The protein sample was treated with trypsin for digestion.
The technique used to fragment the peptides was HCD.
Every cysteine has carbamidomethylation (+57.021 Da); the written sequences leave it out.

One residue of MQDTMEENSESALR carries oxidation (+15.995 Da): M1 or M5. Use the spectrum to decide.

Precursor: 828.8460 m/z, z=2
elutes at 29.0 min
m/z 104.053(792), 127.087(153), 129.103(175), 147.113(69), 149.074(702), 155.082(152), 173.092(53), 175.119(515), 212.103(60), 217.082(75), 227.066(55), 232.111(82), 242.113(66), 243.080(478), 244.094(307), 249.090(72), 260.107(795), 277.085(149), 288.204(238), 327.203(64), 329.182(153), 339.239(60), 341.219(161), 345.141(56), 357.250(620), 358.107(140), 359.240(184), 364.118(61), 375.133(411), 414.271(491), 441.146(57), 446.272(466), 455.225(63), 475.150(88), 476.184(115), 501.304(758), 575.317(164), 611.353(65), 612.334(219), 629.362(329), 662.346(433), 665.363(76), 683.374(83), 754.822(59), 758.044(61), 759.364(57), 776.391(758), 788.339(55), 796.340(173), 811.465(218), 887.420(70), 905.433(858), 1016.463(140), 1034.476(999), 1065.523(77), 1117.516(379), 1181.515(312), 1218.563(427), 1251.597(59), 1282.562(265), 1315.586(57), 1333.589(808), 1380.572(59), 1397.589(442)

Localized to M5: MQDTM[Oxidation]EENSESALR. The observation of b2+ at 260.107, b3+ at 375.133 and y12+ at 1397.589 is consistent with M5 and inconsistent with M1.

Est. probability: 99%
Interpreted peaks: {"175.119": "y1+", "288.204": "y2+", "359.240": "y3+", "446.272": "y4+", "575.317": "y5+", "662.346": "y6+", "776.391": "y7+", "905.433": "y8+", "1034.476": "y9+", "1181.515": "y10+", "1282.562": "y11+", "1397.589": "y12+", "260.107": "b2+", "375.133": "b3+", "476.184": "b4+", "759.364": "y7-NH3+", "887.420": "y8-H2O+", "1016.463": "y9-H2O+", "1117.516": "y10-CH4SO+", "1218.563": "y11-CH4SO+", "1333.589": "y12-CH4SO+", "1380.572": "y12-NH3+", "243.080": "b2-NH3+", "358.107": "b3-NH3+", "232.111": "a2+", "217.082": "int. DT", "244.094": "int. QD", "249.090": "int. TM[Oxidation]", "277.085": "int. M[Oxidation]E", "345.141": "int. QDT", "364.118": "int. DTM[Oxidation]", "104.053": "imm(M)"}